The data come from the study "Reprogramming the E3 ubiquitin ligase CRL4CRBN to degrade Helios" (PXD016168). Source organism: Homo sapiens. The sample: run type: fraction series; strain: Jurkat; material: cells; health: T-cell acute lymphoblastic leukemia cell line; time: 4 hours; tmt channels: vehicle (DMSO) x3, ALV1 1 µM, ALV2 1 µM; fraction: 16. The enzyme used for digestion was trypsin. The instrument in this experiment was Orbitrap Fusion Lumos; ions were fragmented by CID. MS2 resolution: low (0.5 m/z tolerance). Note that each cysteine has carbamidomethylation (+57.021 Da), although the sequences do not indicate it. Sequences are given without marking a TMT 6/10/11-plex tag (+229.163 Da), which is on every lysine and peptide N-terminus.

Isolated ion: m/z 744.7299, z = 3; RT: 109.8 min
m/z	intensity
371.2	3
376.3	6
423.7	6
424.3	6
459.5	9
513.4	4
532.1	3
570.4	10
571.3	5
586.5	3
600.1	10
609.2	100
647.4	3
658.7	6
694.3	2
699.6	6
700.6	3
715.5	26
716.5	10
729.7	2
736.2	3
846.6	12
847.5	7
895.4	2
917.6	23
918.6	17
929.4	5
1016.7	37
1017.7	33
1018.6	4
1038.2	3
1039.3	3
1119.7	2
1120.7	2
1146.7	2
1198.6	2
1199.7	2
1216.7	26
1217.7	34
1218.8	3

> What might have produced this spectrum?
TLAAEMAVPGSEFEGHK
Match probability: 99%

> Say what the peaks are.
- y1, 376.3
- y2, 513.4
- y3, 570.4
- y4, 699.6
- y8, 1119.7
- y9, 1216.7
- y9 2+, 609.2
- y10 2+, 658.7
- b4, 586.5
- b5, 715.5
- b7, 917.6
- b7 2+, 459.5
- b8, 1016.7
- y9-H2O, 1198.6
- y9-NH3, 1199.7
- y9-H2O 2+, 600.1
- y5 or b6, 846.6
- y3 13C, 571.3
- y4 13C, 700.6
- b5 13C, 716.5
- b7 13C, 918.6

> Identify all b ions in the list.
b4, b5, b7 and b8.